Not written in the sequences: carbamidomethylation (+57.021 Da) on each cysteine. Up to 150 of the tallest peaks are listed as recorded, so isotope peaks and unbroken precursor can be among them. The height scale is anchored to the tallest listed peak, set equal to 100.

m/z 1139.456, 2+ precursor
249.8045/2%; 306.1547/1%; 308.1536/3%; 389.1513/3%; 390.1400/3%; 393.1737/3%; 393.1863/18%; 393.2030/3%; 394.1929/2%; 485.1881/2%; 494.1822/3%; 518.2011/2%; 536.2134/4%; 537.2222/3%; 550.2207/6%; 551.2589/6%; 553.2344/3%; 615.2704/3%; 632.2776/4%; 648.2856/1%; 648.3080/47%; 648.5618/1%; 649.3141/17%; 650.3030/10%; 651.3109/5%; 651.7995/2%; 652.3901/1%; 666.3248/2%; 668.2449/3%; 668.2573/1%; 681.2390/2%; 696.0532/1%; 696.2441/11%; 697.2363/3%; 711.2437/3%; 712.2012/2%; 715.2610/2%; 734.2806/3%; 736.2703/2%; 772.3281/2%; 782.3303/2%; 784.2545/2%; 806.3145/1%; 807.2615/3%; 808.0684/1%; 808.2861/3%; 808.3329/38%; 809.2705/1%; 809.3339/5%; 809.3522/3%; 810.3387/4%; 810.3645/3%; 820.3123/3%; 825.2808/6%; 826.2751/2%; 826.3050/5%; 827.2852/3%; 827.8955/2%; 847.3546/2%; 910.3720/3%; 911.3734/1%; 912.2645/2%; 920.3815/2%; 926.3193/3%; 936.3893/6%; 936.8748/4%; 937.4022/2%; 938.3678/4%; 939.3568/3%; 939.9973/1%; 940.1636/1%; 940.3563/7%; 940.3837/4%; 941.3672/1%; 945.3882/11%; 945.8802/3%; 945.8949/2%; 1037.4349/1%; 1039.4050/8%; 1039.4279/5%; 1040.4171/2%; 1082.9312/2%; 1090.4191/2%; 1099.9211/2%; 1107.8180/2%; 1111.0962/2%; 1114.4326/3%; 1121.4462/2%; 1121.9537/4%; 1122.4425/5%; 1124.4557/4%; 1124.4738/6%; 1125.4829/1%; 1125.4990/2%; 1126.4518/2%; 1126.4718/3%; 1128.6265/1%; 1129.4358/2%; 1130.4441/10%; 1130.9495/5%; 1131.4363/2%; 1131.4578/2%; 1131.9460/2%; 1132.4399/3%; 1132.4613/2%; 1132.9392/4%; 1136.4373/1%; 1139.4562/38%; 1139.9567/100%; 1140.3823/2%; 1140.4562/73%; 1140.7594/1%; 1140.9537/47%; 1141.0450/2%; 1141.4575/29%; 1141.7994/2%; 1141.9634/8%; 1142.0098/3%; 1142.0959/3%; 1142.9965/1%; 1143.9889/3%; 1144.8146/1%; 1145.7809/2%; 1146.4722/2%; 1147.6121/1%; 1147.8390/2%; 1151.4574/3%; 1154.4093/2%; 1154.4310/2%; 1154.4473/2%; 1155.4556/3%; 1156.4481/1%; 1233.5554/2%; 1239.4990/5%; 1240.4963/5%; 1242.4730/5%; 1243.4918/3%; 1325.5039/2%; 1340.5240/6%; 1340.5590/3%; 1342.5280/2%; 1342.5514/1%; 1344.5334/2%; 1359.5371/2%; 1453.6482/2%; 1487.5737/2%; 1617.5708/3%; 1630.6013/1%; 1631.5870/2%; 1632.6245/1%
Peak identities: y2 +MR 306.15 | y3 +S 393.19 | y5 +GT 551.26 | y6 +P 648.31 | y7 +C 808.33 | y8 +Q 936.39 | y9 +T 1037.43 | y10 +S 1124.47 | y11 +D 1239.50 | y12 +T 1340.56 | y13 +L 1453.65 | y16(2+) +FCE 945.39 | b3 +DCI 389.15 | b4 +F 536.21 | b5 +C 696.24 | b6 +E 825.28 | b7 +L 938.37 | b8 +T 1039.43 | b9 +D 1154.45 | b11 +ST 1342.53 | b13 +QC 1630.60 | y16-NH3(2+) 936.87 | b4-H2O 518.20 | b6-H2O 807.26 | b7-H2O 920.38 | b9-H2O 1136.44 | a5 668.24 | a7 910.37 | a9 1126.45 | prec-H2O(2+) 1130.44 | prec(2+) 1139.46 | internal TQC 390.14 | y3 iso1 394.19 | y6 iso1 649.31 | y7 iso1 809.33 | y7 iso2 810.34 | a7 iso1 911.37 | y16(2+) iso1 945.89 | y10 iso1 1125.48 | prec-H2O(2+) iso1 1130.95 | prec-H2O(2+) iso2 1131.46 | prec(2+) iso1 1139.96 | prec(2+) iso2 1140.46 | prec(2+) iso3 1140.95 | y11 iso1 1240.50
Candidate: DCIFCELTDSTQCPGTSMR
Est. probability: 99%
Elemental formula: C90H144N26O35S4 | Intensity explained: 63% | Neutral mass: 2276.897 Da | Residues whose order the peaks leave open: D1-I3, G15-T16, M18-R19

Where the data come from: Sample details: organism: Macaca fascicularis; material: sperm. Enzyme used for proteolysis: trypsin. Run on timsTOF Pro.